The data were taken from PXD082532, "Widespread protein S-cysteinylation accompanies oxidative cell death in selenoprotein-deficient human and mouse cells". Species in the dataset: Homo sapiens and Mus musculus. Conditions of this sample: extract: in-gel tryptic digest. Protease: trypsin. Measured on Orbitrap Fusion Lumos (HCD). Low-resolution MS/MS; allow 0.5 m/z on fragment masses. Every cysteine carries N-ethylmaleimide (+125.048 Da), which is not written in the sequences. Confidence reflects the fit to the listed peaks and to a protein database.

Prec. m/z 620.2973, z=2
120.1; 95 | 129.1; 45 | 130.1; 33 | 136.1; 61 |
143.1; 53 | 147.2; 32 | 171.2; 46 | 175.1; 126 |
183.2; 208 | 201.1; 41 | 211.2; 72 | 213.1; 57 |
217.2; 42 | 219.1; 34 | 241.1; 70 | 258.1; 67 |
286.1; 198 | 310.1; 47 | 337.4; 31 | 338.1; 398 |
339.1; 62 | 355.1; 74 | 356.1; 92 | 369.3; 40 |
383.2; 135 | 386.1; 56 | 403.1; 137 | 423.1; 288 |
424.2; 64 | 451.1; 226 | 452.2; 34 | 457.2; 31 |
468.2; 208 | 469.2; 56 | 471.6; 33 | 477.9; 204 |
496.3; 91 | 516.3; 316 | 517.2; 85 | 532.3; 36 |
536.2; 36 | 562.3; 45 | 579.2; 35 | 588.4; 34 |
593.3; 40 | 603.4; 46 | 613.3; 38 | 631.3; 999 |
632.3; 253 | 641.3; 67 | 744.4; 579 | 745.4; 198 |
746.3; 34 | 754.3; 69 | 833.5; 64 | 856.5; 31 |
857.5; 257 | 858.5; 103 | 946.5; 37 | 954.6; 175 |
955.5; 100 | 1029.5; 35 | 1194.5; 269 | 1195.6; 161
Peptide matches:
  CGPLIDLCR 99%
Formula: C53H86N14O16S2
Error: +1.0 ppm
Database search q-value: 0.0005
Neutral mass: 1238.580 Da
Residues the ladder does not order: C1-G2
Assignments:
ion	m/z
y1	175.1
a1	201.1
a2	258.1
b2	286.1
a3	355.1
b3	383.2
y2-NH3	386.1
y2	403.1
a4	468.2
y7(2+)	477.9
b4	496.3
y3	516.3
y3+i	517.2
y4-H2O	613.3
y4	631.3
y4+i	632.3
y5	744.4
y5+i	745.4
y6	857.5
y6+i	858.5
y7	954.6
y7+i	955.5